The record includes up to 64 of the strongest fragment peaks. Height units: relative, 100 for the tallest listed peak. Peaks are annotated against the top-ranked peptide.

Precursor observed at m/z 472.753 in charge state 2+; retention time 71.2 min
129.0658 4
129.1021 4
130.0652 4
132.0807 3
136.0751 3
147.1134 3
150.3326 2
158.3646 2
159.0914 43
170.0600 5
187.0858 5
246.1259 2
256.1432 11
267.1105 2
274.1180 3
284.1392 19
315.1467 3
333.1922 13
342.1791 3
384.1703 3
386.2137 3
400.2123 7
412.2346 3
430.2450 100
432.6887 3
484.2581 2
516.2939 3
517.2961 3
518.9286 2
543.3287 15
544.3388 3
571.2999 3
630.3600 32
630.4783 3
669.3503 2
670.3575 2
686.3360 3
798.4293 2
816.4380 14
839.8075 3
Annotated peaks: b2 129.07 | y1-H2O 129.10 | y1 147.11 | imm(W) 159.09 | internal WS-CO 246.13 | internal PW-CO 256.14 | internal WS 274.12 | internal PW 284.14 | b3 315.15 | y2 333.19 | b4-H2O 384.17 | y6-NH3²⁺ 400.21 | y3-H2O 412.23 | y3 430.25 | internal WSIP 484.26 | y4 543.33 | y5 630.36 | y6-H2O 798.43 | y6 816.44
Leading candidate: GAWSIPWK
Estimated confidence: 99%
Molecular formula: C47H65N11O10
Theoretical neutral mass: 943.4916 Da
Explained intensity: 82%
Bonds covered: 6 of 7
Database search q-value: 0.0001
Protein's organism: Rattus norvegicus
Measured neutral mass: 943.491 Da
Residues whose order the peaks leave open: G1-A2

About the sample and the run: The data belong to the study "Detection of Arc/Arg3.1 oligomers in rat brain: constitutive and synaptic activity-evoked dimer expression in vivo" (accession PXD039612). Source species: Rattus norvegicus. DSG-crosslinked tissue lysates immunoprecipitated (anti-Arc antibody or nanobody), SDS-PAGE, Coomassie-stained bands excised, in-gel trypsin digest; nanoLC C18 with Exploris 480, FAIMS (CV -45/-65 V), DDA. The sample was digested using trypsin. Spectra from Orbitrap Exploris 480, fragmentation method HCD.